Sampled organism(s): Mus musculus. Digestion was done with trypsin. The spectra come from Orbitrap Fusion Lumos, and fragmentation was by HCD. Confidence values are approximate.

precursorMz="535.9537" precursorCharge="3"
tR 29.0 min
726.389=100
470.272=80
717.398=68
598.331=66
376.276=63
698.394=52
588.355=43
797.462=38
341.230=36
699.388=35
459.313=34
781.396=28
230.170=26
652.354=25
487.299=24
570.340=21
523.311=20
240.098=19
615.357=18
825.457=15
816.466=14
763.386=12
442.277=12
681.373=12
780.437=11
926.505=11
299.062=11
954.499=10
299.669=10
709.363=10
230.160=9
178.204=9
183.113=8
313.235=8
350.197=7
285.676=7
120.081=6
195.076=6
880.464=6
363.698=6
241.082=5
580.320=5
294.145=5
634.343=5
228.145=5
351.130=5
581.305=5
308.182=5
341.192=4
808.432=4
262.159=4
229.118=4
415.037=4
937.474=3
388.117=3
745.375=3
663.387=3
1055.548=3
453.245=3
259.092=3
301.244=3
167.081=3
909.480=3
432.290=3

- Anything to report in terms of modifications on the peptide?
  Yes. Present: oxidation on M10 and a TMT 6/10/11-plex tag on K11.

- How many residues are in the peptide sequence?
  11 residues in total.

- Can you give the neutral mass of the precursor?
  Mass (neutral) 1604.839 Da, computed as (m/z − 1.00728) × 3.

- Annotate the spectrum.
  228.15,b2
229.12,int. VE
230.16,y2-CH4SO 2+
230.17,tag ion
241.08,int. EE-H2O
259.09,int. EE
262.16,y2 2+
299.67,b5 2+
313.24,a3
341.23,b3
363.70,b6 2+
376.28,y1
442.28,a4
453.25,b4-NH3
459.31,y2-CH4SO
470.27,b4
523.31,y2
580.32,b5-H2O
581.31,b5-NH3
588.36,y3-CH4SO
598.33,b5
634.34,y3-H2O
652.35,y3
698.39,a6
709.36,b6-NH3
717.40,y4-CH4SO
726.39,b6
763.39,y4-H2O
781.40,y4
797.46,a7
808.43,b7-NH3
816.47,y5-CH4SO
825.46,b7
880.46,y5
926.51,a8
937.47,b8-NH3
954.50,b8

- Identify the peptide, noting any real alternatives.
  RALEQQVEEM[+15.9949]K[+229.1629]
Reliability: confident
Also possible: none

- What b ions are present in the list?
  b2, b3, b4, b5, b6, b7 and b8.

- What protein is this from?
  Myosin-9 (Myh9, Q8VDD5), residues 1528 to 1538.